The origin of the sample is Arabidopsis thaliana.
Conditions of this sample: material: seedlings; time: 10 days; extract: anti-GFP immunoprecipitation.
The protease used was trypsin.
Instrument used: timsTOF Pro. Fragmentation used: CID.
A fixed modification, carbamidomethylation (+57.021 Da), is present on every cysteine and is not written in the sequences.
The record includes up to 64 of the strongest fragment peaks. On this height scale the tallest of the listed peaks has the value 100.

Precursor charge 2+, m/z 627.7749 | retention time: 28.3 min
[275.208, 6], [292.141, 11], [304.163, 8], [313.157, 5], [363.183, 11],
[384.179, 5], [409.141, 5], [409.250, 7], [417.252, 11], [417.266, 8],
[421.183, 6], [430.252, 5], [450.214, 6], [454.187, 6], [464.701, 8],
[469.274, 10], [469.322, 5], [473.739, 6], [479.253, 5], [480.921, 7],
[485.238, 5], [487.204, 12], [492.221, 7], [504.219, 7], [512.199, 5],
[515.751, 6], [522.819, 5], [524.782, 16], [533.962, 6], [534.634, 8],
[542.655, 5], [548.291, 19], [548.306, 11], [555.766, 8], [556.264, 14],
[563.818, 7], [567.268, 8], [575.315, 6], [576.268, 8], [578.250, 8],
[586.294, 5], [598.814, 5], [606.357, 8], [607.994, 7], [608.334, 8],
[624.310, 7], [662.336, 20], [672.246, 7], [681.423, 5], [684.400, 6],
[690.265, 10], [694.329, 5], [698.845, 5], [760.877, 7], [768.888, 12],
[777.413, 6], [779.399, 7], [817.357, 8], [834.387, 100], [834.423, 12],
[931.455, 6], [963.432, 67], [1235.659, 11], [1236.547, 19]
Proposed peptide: SGFEGDNMIER [99%]
Elemental formula: C51H79N15O20S; Monoisotopic mass: 1253.5347 Da; Matched intensity: 35%; Bonds covered: 6 of 10; Measured neutral mass: 1253.535 Da
Peaks accounted for: {"y(2)": 304.163, "y(3)": 417.252, "y(4)": 548.291, "y(5)": 662.336, "y(7)-NH3": 817.357, "y(7)": 834.387, "y(8)": 963.432}